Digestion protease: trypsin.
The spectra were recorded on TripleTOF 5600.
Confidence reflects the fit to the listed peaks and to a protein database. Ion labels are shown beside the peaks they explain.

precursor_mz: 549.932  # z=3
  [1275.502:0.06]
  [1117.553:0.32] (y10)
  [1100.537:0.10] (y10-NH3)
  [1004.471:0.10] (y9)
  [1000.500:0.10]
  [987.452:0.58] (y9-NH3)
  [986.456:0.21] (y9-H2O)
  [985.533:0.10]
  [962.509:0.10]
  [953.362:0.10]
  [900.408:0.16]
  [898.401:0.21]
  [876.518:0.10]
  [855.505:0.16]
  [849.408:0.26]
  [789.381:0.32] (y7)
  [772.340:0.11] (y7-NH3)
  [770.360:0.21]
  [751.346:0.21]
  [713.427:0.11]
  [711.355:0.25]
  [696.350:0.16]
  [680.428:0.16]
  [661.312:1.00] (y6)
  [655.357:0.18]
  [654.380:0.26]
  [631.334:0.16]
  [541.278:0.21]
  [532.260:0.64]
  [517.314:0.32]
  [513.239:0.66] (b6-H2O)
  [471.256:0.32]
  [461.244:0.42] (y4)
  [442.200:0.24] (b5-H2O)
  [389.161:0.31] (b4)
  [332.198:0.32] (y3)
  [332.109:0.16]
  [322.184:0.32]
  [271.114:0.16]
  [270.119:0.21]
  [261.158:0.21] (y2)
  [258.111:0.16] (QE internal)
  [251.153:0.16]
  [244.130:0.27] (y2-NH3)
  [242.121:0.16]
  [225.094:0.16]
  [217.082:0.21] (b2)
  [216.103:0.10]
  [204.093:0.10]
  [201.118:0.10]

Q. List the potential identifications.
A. DTATAAINTQEAEANK
P(correct): 99%

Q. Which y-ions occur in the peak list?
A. y2, y3, y4, y6, y7, y9 and y10.

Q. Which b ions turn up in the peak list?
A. b2 and b4.

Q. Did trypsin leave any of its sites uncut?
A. No site was missed.

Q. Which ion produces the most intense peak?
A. Peak m/z 661.312 -> y6: the last 6 residues (EAEANK), charge 1+.